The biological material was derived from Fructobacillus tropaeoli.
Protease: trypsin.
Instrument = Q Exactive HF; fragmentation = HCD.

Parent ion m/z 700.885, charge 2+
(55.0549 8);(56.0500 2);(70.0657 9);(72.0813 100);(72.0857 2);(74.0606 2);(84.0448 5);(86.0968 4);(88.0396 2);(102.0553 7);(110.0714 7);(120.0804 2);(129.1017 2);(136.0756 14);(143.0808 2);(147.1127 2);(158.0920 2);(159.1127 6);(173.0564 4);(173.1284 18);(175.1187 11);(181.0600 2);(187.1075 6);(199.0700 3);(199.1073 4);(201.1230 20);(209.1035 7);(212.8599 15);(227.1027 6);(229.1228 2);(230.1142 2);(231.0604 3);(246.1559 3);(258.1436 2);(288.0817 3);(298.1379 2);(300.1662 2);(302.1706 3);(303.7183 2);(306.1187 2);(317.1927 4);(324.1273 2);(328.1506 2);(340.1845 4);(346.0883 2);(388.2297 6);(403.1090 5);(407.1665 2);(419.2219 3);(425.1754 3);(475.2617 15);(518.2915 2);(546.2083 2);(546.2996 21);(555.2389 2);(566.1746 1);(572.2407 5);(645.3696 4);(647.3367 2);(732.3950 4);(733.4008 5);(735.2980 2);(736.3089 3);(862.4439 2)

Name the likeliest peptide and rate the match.
  TVTPELIEVSGQK (confidence 99%)

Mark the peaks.
- 147.11: y1+
- 419.22: y4+
- 518.29: y5+
- 647.34: y6+
- 201.12: b2+
- 302.17: b3+
- 129.10: y1-H2O+
- 258.14: y2-NH3+
- 74.06: a1+
- 173.13: a2+
- 159.11: internal-VS-CO
- 187.11: internal-VS
- 199.11: internal-TP
- 227.10: internal-PE
- 328.15: internal-TPE
- 340.18: internal-PEL
- 70.07: imm P
- 72.08: imm V
- 84.04: imm E-H2O
- 86.10: imm L/I
- 102.06: imm E
Likely interfering peptide: HADTFYGDDDVESVASAAAR (3+, m/z 699.64): y1+ 175.12, b2+ 209.10, y2+ 246.16, y3+ 317.19, b3+ 324.13, y4+ 388.23, b4+ 425.18, y5+ 475.26, y6+ 546.30, y7+ 645.37, y8+ 732.40